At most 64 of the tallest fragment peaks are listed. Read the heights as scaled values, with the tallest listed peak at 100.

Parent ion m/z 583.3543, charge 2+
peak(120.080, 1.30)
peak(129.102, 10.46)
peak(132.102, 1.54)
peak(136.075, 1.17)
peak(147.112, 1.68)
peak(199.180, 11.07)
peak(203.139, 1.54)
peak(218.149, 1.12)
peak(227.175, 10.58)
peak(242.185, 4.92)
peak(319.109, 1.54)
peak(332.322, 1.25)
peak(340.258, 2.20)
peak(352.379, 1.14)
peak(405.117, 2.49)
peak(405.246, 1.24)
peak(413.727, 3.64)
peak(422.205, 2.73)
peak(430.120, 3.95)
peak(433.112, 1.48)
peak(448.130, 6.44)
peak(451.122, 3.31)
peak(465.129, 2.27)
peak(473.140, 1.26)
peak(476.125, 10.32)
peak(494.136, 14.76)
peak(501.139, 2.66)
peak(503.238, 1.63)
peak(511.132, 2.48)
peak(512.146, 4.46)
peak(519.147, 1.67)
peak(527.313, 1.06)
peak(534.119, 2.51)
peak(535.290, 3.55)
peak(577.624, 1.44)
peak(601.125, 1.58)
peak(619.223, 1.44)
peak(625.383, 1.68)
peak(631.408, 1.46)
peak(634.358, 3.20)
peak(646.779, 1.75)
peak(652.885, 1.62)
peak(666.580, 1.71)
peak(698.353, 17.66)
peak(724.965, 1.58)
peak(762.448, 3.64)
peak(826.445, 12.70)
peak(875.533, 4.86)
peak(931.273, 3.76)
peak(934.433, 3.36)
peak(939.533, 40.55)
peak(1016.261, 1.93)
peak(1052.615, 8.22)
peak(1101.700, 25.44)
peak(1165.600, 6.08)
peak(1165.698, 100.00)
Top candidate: IILKYIGM[Oxidation]AK
Reliability: near certain, 99%
Other candidates: none
Modified residues: oxidation on M8 | Molecular formula: C55H96N12O13S | Error: -0.0 ppm | Explained intensity: 65% | Cleavages seen: 8 of 9 | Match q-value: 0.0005 | Protein's organism: Homo sapiens
Ions assigned:
| m/z | ion |
|---|---|
| 1165.698 | p |
| 939.533 | y(8) |
| 698.353 | y(6) |
| 826.445 | y(7) |
| 199.180 | a(2) |
| 227.175 | b(2) |
| 129.102 | y(1)-H2O |
| 1052.615 | y(9) |
| 875.533 | y(8)-CH4SO |
| 413.727 | y(7)²⁺ |
| 762.448 | y(7)-CH4SO |
| 535.290 | y(5) |
| 634.358 | y(6)-CH4SO |
| 422.205 | y(4) |
| 340.258 | b(3) |
| 147.112 | y(1) |
| 405.246 | int(LKY) |
| 136.075 | immonium Y |
| 218.149 | y(2) |

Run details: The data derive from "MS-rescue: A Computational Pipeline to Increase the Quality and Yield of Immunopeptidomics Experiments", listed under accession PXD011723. The sample was obtained from Homo sapiens. Sample details: strain: Jurkat; material: cells; health: T-cell acute lymphoblastic leukemia; treatment: lysis with Triton X-100; dose: 0.113% (w/v); detergent concentration: high relative to critical micelle concentration; extract: HLA class I immunoprecipitation (W6/32); fraction: pooled odd fractions. No protease was used to prepare these peptides. Mass spectrometer: Orbitrap Fusion Lumos.